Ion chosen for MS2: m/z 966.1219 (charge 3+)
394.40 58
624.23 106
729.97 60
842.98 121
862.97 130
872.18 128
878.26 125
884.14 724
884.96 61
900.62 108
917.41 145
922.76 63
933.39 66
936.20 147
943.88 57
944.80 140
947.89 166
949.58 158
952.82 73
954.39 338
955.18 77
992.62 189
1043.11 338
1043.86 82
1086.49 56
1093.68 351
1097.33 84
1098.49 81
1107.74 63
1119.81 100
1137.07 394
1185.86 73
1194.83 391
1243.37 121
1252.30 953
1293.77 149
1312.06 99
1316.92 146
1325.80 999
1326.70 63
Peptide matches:
  FVM[Oxidation]DDSTTLADLLSLNLHNFEDDVR	0.99
Mods: oxidation on M3
Elemental formula: C125H194N32O45S
Mass error: -5.4 ppm
Explained intensity: 70%
Order taken from the database: S14-L17, H18-D23, V24-R25
What each peak is: y23(2+) 1325.80, y22(2+) 1252.30, y23(3+) 884.14, y20(2+) 1137.07, y21(2+) 1194.83, y19(2+) 1093.68, y18(2+) 1043.11, y17(2+) 992.62, y16(2+) 936.20, y24(3+) 917.41, y14(2+) 842.98, y22-H2O(2+) 1243.37, y15(2+) 900.62, b5 624.23, b23(2+) 1312.06, b10 1097.33, b17(2+) 933.39, y12(2+) 729.97, b3 394.40

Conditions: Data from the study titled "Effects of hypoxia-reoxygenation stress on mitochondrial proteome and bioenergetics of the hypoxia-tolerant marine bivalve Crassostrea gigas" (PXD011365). The sample was obtained from Magallana gigas. Sample conditions: material: gill mitochondria. The protein sample was treated with trypsin for digestion. Dissociation method: CID. Low-resolution MS/MS; allow 0.5 m/z on fragment masses.